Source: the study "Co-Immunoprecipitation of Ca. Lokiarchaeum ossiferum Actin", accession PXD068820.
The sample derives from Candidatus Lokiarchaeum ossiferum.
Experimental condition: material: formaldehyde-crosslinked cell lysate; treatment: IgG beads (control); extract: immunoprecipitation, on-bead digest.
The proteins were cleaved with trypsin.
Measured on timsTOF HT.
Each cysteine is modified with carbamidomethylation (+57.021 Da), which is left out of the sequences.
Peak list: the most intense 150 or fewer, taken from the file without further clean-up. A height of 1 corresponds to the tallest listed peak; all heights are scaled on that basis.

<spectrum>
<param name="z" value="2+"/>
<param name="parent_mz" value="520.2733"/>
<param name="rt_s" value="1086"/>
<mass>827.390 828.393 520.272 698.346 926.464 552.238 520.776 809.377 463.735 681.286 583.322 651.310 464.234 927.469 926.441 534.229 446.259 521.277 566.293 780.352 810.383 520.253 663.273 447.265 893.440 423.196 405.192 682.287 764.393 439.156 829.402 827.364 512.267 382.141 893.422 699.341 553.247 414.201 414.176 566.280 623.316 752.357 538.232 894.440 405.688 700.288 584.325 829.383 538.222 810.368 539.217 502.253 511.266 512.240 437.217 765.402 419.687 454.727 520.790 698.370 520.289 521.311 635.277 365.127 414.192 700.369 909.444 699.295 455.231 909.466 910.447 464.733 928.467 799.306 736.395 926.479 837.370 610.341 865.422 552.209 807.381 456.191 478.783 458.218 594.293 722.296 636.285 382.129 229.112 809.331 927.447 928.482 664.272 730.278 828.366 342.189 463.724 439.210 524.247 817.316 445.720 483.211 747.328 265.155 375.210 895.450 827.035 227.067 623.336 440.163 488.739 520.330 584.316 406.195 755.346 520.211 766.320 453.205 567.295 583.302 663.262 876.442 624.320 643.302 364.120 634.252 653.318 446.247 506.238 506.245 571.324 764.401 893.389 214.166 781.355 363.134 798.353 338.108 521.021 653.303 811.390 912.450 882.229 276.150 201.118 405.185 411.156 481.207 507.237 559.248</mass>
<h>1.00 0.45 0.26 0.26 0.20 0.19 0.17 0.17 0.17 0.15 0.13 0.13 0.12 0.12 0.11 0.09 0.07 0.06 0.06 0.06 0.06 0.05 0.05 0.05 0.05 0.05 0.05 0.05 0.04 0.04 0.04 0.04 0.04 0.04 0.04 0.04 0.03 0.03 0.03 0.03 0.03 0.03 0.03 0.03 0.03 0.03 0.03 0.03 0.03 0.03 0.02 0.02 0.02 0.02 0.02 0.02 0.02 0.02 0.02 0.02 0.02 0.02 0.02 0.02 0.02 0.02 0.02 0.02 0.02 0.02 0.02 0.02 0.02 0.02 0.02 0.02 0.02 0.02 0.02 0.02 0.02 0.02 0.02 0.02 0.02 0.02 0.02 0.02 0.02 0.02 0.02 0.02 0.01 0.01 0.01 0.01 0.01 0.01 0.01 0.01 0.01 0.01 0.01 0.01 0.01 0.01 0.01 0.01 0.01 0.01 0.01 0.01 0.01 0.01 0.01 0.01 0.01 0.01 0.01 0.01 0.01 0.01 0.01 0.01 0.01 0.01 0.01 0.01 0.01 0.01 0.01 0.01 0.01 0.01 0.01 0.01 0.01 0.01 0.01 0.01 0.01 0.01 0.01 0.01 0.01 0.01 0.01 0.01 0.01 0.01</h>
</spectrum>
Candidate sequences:
* LVEDHGIEK (0.99)
Elemental formula: C45H74N12O16; Theoretical neutral mass: 1038.5346 Da; Bond coverage: 8 of 8; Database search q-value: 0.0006; Protein: Pyruvate synthase subunit PorA (NEF87_002874, A0ABY6HVV1); Position in protein: 315-323; Observed mass: 1038.532 Da; Order taken from the database: none
Peak labels:
m/z 446.259: y(4)+
m/z 583.322: y(5)+
m/z 698.346: y(6)+
m/z 827.390: y(7)+
m/z 414.201: y(7)++
m/z 926.464: y(8)+
m/z 463.735: y(8)++
m/z 594.293: b(5)+
m/z 651.310: b(6)+
m/z 764.393: b(7)+
m/z 893.440: b(8)+
m/z 566.293: y(5)-NH3+
m/z 809.377: y(7)-H2O+
m/z 810.368: y(7)-NH3+
m/z 405.192: y(7)-H2O++
m/z 405.688: y(7)-NH3++
m/z 909.444: y(8)-NH3+
m/z 454.727: y(8)-H2O++
m/z 623.316: a(6)+
m/z 511.266: parent-H2O++
m/z 437.217: internal HGIE
m/z 439.156: internal EDHG
m/z 481.207: internal VEDH
m/z 440.163: internal EDHG iso1
m/z 455.231: y(8)-H2O++ iso1
m/z 464.234: y(8)++ iso1
m/z 464.733: y(8)++ iso2
m/z 567.295: y(5)-NH3+ iso1
m/z 584.325: y(5)+ iso1
m/z 624.320: a(6)+ iso1
m/z 765.402: b(7)+ iso1
m/z 810.383: y(7)-H2O+ iso1
m/z 811.390: y(7)-H2O+ iso2
m/z 828.393: y(7)+ iso1
m/z 829.402: y(7)+ iso2
m/z 894.440: b(8)+ iso1
m/z 895.450: b(8)+ iso2
m/z 910.447: y(8)-NH3+ iso1
m/z 927.469: y(8)+ iso1
m/z 928.467: y(8)+ iso2